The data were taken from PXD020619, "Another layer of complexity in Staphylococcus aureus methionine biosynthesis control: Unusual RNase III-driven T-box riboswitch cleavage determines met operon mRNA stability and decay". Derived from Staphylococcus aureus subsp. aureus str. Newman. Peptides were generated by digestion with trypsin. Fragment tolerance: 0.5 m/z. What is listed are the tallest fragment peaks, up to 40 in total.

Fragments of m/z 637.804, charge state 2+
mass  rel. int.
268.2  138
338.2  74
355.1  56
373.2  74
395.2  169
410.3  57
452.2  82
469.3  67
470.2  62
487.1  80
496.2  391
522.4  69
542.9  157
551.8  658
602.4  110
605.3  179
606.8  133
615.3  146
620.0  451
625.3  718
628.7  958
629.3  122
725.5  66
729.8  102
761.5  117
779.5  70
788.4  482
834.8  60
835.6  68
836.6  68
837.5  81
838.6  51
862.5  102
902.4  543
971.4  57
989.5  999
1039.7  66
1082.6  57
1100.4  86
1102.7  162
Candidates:
* ATISNYETGYR (very high, 99%)
Mods: none | Molecular formula: C55H83N15O20 | Monoisotopic mass: 1273.5939 Da | Share of listed intensity explained: 77% | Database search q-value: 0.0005 | Neutral mass: 1273.593 Da
Identified fragments: 338.2 -> y2, 395.2 -> y3, 496.2 -> y4, 625.3 -> y5, 788.4 -> y6, 902.4 -> y7, 452.2 -> y7^2+, 989.5 -> y8, 1102.7 -> y9, 551.8 -> y9^2+, 602.4 -> y10^2+, 373.2 -> b4, 779.5 -> b7, 1100.4 -> b10, 971.4 -> y8-18, 542.9 -> y9-18^2+, 268.2 -> b3-18, 355.1 -> b4-18, 469.3 -> b5-18, 761.5 -> b7-18, 862.5 -> b8-18, 1082.6 -> b10-18, 628.7 -> p-18^2+